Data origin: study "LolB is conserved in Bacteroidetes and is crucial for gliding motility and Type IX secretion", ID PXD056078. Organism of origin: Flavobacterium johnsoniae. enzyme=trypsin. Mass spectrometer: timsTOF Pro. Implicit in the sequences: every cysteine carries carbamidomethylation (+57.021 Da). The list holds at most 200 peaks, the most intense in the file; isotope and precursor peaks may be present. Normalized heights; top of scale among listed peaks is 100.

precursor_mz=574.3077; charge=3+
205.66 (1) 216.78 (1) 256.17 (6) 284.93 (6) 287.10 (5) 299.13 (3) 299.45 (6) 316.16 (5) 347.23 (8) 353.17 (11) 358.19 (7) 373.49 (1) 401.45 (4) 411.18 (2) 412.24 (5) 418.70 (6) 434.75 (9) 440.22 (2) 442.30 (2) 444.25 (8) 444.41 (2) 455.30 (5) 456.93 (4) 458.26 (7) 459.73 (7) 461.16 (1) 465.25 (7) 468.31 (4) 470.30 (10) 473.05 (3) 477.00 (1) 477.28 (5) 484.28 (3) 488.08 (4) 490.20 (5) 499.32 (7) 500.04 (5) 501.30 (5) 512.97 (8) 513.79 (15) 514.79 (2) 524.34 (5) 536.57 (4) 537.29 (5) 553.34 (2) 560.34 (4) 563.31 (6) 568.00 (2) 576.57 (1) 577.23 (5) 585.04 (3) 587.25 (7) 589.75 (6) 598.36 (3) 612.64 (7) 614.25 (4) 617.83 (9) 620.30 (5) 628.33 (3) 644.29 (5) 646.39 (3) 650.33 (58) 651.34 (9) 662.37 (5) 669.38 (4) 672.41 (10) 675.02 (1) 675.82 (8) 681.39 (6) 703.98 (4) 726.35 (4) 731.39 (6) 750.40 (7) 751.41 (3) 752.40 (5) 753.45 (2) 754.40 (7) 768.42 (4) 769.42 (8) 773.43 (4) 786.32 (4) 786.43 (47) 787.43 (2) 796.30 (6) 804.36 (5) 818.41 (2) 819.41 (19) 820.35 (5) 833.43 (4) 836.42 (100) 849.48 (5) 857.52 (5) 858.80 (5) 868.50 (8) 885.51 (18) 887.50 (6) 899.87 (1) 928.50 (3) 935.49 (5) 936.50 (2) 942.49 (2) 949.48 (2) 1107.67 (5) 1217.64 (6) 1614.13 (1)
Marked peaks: 347.23 y3 | 563.31 y5 | 650.33 y6 | 836.42 y7 | 418.70 y7++ | 935.49 y8 | 470.30 b4 | 672.41 b6 | 786.43 b7 | 885.51 b8 | 458.26 y4-H2O | 818.41 y7-H2O | 459.73 y8-NH3++ | 553.34 b5-H2O | 768.42 b7-H2O | 769.42 b7-NH3 | 434.75 b8-NH3++ | 857.52 a8 | 490.20 WSSE internal | 787.43 b7 13C | 936.50 y8 13C
Peptide: DKILTTNVWSSELSK - 99%
PTMs: none
Elemental formula: C76H125N19O26
Calculated monoisotopic mass: 1719.9043 Da
Intensity explained: 45%
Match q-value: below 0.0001
Neutral mass: 1719.901 Da
Order not fixed by the main ion series: D1-L4, S11-E12, L13-K15